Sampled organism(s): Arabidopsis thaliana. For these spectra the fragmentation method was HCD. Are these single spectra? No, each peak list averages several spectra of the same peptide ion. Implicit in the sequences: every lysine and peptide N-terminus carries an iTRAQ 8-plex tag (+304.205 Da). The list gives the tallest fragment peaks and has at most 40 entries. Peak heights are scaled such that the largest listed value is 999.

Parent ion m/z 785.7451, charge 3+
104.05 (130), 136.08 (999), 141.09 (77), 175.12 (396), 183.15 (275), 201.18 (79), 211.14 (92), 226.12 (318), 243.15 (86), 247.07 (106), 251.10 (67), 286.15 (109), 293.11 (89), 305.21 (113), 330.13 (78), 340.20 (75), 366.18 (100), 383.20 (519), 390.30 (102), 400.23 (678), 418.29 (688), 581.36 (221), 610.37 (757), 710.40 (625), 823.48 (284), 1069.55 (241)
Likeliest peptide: IYELMDAVDDYIPIPQR, 0.99
PTMs: only the fixed ones | Theoretical neutral mass: 2354.2135 Da | Matched intensity: 93% | Cleavages seen: 8 of 16 | Source protein: Elongation factor Tu, chloroplastic (TUFA, P17745) | Protein positions: 266-282 | Residues the ladder does not order: M5-D6, A7-I12, P13-I14, P15-Q16
Identified fragments:
104.05 130 imm. M
136.08 999 imm. Y
141.09 77 unassigned
175.12 396 y1
183.15 275 IP-CO internal
201.18 79 unassigned
211.14 92 IP internal
226.12 318 PQ internal
243.15 86 unassigned
247.07 106 MD internal
251.10 67 unassigned
286.15 109 y2-NH3
293.11 89 YE internal
305.21 113 tag ion
330.13 78 VDD internal
340.20 75 unassigned
366.18 100 unassigned
383.20 519 y3-NH3
390.30 102 a1
400.23 678 y3
418.29 688 b1
581.36 221 b2
610.37 757 y5
710.40 625 b3
823.48 284 b4
1069.55 241 b6